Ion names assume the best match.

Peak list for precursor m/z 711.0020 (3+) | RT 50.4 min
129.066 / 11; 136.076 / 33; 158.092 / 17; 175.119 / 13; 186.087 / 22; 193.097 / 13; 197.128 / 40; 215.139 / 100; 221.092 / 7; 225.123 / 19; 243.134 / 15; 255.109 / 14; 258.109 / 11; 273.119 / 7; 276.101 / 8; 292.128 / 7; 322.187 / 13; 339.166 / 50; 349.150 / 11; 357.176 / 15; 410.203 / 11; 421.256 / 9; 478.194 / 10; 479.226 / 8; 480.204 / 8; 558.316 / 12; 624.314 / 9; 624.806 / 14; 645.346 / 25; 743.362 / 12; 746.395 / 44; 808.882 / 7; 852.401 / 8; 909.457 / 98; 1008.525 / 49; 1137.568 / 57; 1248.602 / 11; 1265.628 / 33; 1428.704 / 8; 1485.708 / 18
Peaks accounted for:
- immonium Y, 136.076
- y1-NH3, 158.092
- y1, 175.119
- internal NA, 186.087
- internal GY-CO, 193.097
- a2, 215.139
- internal GY, 221.092
- b2-H2O, 225.123
- b2, 243.134
- internal NAS-H2O, 255.109
- internal QE, 258.109
- internal NAS, 273.119
- internal SMG, 276.101
- internal YQ, 292.128
- y2, 322.187
- b3-H2O, 339.166
- internal GYQ, 349.150
- b3, 357.176
- b4-H2O, 410.203
- y3, 421.256
- internal GYQE, 478.194
- y4, 558.316
- y10-H2O(2+), 624.314
- y10-NH3(2+), 624.806
- y5, 645.346
- y12(2+), 743.362
- y6, 746.395
- y13(2+), 808.882
- y14(2+), 852.401
- y7, 909.457
- y8, 1008.525
- y9, 1137.568
- y10-NH3, 1248.602
- y10, 1265.628
- y11, 1428.704
- y12, 1485.708
Sequences that fit: {"EINASMGYQEVYTSHVFR": 0.99}
Monoisotopic mass: 2129.9840 Da
Bonds covered: 16 of 17
Observed mass: 2129.984 Da
Stretches of unproven order: E1-I2

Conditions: Sample details: organism: Metallosphaera javensis; material: whole cells; treatment: none (host monoculture). The digest was prepared with trypsin. These are HCD spectra acquired on Orbitrap Exploris 480.